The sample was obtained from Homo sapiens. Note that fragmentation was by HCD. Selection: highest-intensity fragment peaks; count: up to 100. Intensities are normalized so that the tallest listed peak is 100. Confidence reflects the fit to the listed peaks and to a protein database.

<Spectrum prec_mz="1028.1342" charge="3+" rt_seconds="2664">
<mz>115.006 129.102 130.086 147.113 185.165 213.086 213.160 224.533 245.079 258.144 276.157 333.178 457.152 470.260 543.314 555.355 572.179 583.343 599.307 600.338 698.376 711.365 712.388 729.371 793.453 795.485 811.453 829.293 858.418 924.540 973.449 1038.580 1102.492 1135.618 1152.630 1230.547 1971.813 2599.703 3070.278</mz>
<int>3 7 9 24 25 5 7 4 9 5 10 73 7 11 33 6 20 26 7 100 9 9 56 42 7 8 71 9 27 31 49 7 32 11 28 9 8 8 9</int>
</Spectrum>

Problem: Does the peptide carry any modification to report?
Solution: No, none to report.

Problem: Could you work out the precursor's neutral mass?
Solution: 3081.381 Da, found by subtracting 1.00728 from the m/z and multiplying the difference by 3.

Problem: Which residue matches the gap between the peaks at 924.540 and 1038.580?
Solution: The two peaks differ by 114.040; this matches asparagine (N), residue mass 114.043.

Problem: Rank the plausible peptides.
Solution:
* VIEAGLEVINNPDEDDEQEDEEGPLGEK (99%)

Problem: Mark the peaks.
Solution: [(129.10, "y1-H2O+"), (130.09, "y1-NH3+"), (147.11, "y1+"), (185.17, "a2+"), (213.09, "internal-PD"), (213.16, "b2+"), (258.14, "y2-H2O+"), (276.16, "y2+"), (333.18, "y3+"), (470.26, "b5+"), (543.31, "y5+"), (572.18, "internal-PDEDD"), (583.34, "b6+"), (600.34, "y6+"), (711.37, "y7-H2O+"), (712.39, "b7+"), (729.37, "y7+"), (793.45, "b8-H2O+"), (811.45, "b8+"), (858.42, "y8+"), (924.54, "b9+"), (973.45, "y9+"), (1038.58, "b10+"), (1102.49, "y10+"), (1152.63, "b11+"), (1230.55, "y11+")]

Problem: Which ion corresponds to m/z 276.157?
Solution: Identity of m/z 276.157: y2+ - the last 2 residues (EK), charge 1+.

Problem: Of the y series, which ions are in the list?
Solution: y1, y2, y3, y5, y6, y7, y8, y9, y10 and y11.